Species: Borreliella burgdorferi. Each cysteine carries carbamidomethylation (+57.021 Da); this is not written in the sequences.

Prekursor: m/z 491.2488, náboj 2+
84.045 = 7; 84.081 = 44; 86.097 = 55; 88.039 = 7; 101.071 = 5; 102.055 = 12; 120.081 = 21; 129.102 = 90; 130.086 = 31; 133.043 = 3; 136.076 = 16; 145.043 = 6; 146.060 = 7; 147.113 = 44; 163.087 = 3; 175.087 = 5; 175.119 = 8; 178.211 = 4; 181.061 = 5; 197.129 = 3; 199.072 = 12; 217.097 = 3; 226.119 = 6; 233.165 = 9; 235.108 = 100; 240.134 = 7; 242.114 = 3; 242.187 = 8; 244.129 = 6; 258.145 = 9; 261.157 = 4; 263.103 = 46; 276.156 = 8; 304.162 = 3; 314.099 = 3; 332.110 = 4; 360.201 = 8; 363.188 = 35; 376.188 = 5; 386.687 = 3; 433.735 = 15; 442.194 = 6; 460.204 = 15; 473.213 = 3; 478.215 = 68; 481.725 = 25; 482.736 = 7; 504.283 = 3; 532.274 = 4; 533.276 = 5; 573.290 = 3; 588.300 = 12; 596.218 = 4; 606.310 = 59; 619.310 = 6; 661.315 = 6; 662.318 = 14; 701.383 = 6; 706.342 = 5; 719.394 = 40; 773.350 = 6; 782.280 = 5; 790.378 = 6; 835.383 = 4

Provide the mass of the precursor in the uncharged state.
980.483 Da, where the mass equals 2 times (m/z − 1.00728).

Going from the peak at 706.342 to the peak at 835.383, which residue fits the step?
The step is 129.041; glutamate (E) has residue mass 129.043 and matches it.

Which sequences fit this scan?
{"DFIKN[Deamidated]SEK": "99%"}

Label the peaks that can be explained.
84.045 -> Imm-E-H2O | 84.081 -> Imm-K-NH3 | 86.097 -> Imm-L/I | 88.039 -> a1 | 102.055 -> Imm-E | 120.081 -> Imm-F | 129.102 -> y1-H2O | 130.086 -> y1-NH3 | 147.113 -> y1 | 233.165 -> internal FI-CO | 235.108 -> a2 | 242.187 -> internal IK | 244.129 -> b4-NH3 2+ | 258.145 -> y2-H2O | 261.157 -> internal FI | 263.103 -> b2 | 276.156 -> y2 | 314.099 -> internal N[Deamidated]SE-H2O | 332.110 -> internal N[Deamidated]SE | 360.201 -> y6 2+ | 363.188 -> y3 | 376.188 -> b3 | 433.735 -> y7 2+ | 460.204 -> y4-H2O | 478.215 -> y4 | 482.736 -> prec-NH3 2+ | 504.283 -> b4 | 588.300 -> y5-H2O | 606.310 -> y5 | 619.310 -> b5 | 701.383 -> y6-H2O | 706.342 -> b6 | 719.394 -> y6 | 835.383 -> b7

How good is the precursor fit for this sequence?
Calc. m/z 491.2480, error +1.6 ppm.

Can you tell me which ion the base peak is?
The peak at m/z 235.108 is a2: the first 2 residues (DF), charge 1+, minus CO.

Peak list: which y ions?
y1, y2, y3, y4, y5, y6 and y7.